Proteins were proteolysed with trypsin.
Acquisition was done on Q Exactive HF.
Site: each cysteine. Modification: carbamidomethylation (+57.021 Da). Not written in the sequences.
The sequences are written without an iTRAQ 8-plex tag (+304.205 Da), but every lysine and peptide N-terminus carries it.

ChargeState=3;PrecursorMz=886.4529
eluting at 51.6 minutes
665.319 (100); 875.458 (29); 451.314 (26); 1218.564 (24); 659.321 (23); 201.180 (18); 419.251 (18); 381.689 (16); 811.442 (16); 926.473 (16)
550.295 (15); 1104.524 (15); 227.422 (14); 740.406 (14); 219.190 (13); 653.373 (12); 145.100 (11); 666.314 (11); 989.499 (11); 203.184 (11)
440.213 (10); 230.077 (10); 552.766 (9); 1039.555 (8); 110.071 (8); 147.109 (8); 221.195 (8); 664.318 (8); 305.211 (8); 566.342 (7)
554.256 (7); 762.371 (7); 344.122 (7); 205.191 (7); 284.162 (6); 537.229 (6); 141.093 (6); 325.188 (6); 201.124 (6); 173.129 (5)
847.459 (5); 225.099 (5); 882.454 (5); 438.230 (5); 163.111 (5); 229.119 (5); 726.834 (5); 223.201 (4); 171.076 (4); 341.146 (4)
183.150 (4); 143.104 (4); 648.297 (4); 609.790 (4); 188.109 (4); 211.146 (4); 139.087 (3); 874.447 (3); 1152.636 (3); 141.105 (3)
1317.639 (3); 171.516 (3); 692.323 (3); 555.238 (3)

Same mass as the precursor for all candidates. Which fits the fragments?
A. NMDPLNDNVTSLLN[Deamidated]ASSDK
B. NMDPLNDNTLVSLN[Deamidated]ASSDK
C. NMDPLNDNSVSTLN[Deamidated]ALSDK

A. Count the b and y ions that match: 17 for A, 15 for B and 11 for C.

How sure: confident, 99%
Fragment annotation: 451.314 y1, 566.342 y2, 653.373 y3, 740.406 y4, 811.442 y5, 926.473 y6, 1039.555 y7, 1152.636 y8, 419.251 b1, 550.295 b2, 665.319 b3, 762.371 b4, 875.458 b5, 989.499 b6, 1104.524 b7, 1218.564 b8, 1317.639 b9, 648.297 b3-NH3, 847.459 a5, 173.129 int(VT-CO), 201.124 int(VT), 229.119 int(LN[Deamidated]), 230.077 int(ND), 325.188 int(PLN), 440.213 int(DPLN), 554.256 int(PLNDN), 305.211 whole tag